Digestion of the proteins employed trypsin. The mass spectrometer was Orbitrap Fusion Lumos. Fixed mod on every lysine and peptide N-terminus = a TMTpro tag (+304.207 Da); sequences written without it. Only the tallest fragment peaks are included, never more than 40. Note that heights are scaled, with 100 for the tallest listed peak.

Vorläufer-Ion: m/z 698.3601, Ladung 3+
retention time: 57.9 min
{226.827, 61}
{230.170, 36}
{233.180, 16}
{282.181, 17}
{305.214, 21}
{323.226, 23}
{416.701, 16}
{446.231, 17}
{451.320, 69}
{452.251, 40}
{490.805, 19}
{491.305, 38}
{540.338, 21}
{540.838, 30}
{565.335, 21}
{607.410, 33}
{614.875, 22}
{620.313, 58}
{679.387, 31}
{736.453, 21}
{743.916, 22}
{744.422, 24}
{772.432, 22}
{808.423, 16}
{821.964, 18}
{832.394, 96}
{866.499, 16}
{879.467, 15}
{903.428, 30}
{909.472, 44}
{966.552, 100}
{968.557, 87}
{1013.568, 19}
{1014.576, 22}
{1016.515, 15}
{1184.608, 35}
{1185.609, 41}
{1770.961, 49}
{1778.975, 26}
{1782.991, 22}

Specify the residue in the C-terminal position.
R, that is, arginine.

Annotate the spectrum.
620.31 is y5, 832.39 is y7, 416.70 is y7 2+, 903.43 is y8, 1016.52 is y9, 1184.61 is y11, 452.25 is b1, 565.34 is b2, 679.39 is b3, 808.42 is b4, 909.47 is b5, 744.42 is b4-CH4SO, 282.18 is int. PAL, 305.21 is intact tag, 1185.61 is y11 iso1

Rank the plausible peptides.
M(+15.99)LNETPALAPDGQPYR (0.99)

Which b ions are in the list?
b1, b2, b3, b4 and b5.

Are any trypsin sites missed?
No missed sites.

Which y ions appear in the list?
y5, y7, y8, y9 and y11.

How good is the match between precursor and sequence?
The calculated m/z is 698.3601, so the error is 0.0 ppm.